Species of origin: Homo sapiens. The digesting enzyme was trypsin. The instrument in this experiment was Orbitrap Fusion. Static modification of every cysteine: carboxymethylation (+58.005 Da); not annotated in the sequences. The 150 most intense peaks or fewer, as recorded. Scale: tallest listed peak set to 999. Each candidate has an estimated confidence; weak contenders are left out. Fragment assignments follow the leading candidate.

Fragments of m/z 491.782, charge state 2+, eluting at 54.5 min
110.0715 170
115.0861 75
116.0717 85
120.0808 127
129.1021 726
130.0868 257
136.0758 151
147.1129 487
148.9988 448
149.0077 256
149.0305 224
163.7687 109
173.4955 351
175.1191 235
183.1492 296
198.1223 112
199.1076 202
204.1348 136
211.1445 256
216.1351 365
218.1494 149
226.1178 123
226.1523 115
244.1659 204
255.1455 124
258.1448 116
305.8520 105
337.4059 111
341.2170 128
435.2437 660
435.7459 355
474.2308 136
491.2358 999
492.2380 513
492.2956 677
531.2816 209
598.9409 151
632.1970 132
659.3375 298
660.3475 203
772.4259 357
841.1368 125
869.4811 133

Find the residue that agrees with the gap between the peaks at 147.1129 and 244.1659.
Observed 97.0530, residue mass 97.0528, matched to proline (P).

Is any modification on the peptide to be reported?
Modifications to report: none.

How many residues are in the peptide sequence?
Peptide length = 9 residues.

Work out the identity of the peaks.
147.1129 [y1 +K] | 244.1659 [y2 +P] | 531.2816 [y5 +SEA] | 659.3375 [y6 +Q] | 772.4259 [y7 +L] | 869.4811 [y8 +P] | 435.2437 [y8(2+)] | 211.1445 [b2 +LP] | 129.1021 [y1-H2O] | 130.0868 [y1-NH3] | 183.1492 [a2] | 435.7459 [y8(2+) 13C]

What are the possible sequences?
LPLQSEAPK, almost certain, 99%

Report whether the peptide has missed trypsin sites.
There are none.

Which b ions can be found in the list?
b2.

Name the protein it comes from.
Protein FAM83B (FAM83B, Q5T0W9), residues 602 to 610.

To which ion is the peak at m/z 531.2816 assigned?
m/z 531.2816: y5, the last 5 residues (SEAPK), charge 1+.